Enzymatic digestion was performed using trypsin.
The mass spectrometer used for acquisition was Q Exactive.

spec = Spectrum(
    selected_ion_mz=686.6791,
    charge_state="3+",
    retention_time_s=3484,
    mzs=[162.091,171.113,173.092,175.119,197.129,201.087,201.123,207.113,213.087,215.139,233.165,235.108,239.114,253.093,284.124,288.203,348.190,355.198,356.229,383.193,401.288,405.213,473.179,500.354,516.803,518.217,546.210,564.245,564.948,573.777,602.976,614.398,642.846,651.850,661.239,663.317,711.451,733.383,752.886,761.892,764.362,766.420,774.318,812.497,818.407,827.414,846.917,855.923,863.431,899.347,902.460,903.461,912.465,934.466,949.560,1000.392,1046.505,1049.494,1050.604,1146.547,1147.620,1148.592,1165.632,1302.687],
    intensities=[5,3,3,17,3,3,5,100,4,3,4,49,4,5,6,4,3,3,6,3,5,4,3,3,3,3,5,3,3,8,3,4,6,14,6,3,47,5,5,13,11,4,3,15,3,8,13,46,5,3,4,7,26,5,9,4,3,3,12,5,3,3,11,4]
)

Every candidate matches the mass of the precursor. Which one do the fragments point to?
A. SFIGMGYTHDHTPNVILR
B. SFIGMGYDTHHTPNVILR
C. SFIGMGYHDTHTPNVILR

C.

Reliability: 0.99
Peak assignments:
171.113: internal IG
175.119: y1
207.113: a2
235.108: b2
239.114: internal TH
253.093: internal HD
288.203: y2
348.190: b3
356.229: y6(2+)
401.288: y3
405.213: b4
473.179: internal GYHD
500.354: y4
516.803: y9-H2O(2+)
614.398: y5
642.846: y11-H2O(2+)
651.850: y11(2+)
711.451: y6
733.383: y12(2+)
752.886: y13-H2O(2+)
761.892: y13(2+)
812.497: y7
818.407: y14-H2O(2+)
827.414: y14(2+)
846.917: y15-H2O(2+)
855.923: y15(2+)
903.461: y16-H2O(2+)
912.465: y16(2+)
949.560: y8
1050.604: y9
1147.620: y10-H2O
1165.632: y10
1302.687: y11